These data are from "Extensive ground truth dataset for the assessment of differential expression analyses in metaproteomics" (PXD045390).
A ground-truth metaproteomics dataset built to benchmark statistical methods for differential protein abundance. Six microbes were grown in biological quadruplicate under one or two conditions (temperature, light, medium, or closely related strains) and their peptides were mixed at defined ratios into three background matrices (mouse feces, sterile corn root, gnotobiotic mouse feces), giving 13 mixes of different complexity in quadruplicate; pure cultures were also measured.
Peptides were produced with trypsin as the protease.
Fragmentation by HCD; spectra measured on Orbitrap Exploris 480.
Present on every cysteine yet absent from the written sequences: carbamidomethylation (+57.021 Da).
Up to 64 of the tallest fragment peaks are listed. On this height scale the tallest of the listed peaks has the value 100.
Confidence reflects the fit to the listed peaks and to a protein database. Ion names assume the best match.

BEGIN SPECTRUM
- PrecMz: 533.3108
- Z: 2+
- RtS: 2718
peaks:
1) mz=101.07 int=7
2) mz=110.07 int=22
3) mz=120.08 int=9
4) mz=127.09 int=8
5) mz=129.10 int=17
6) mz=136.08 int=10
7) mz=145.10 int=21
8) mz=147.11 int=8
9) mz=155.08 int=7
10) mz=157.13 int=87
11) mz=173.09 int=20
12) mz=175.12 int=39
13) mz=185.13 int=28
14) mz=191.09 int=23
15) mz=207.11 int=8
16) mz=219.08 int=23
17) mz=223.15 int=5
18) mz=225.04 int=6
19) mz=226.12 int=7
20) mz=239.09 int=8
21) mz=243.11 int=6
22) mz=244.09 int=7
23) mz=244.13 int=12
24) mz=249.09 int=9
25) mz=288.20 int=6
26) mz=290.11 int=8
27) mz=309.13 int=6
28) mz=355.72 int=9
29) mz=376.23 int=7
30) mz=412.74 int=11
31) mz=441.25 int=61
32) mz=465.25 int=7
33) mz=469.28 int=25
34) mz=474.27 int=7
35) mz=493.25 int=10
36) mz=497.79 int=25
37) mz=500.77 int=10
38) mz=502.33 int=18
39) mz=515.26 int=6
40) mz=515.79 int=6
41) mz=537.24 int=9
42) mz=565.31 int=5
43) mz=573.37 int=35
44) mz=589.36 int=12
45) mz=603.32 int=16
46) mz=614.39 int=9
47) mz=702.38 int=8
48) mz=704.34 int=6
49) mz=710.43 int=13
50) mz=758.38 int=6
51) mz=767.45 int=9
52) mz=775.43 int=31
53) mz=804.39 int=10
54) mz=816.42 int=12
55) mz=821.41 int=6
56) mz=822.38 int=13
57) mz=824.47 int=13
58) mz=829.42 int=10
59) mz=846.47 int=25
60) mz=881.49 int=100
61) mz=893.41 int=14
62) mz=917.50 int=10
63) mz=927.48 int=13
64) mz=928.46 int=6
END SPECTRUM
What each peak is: 175.12 -> y1, 288.20 -> y2, 502.33 -> y4, 573.37 -> y5, 710.43 -> y6, 355.72 -> y6^2, 767.45 -> y7, 824.47 -> y8, 412.74 -> y8^2, 881.49 -> y9, 441.25 -> y9^2, 497.79 -> y10^2, 185.13 -> b2, 493.25 -> b6, 157.13 -> a2, 465.25 -> a6, 145.10 -> int. AT-CO, 155.08 -> int. AT-H2O, 173.09 -> int. AT, 309.13 -> int. GGGH, 110.07 -> immonium H
Peptide call: ALGGGHATLIR
Est. probability: 0.99
Mods: none; Formula: C46H80N16O13; Theoretical neutral mass: 1064.6091 Da; Precursor mass error: -1.9 ppm; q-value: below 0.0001; Observed mass: 1064.607 Da; Stretches of unproven order: T8-L9
Another precursor seems to contribute: M(+15.99)AAGETTVIR (2+), giving 219.08 -> b2, 290.11 -> b3, 589.36 -> y5, 775.43 -> y7, 846.47 -> y8, 917.50 -> y9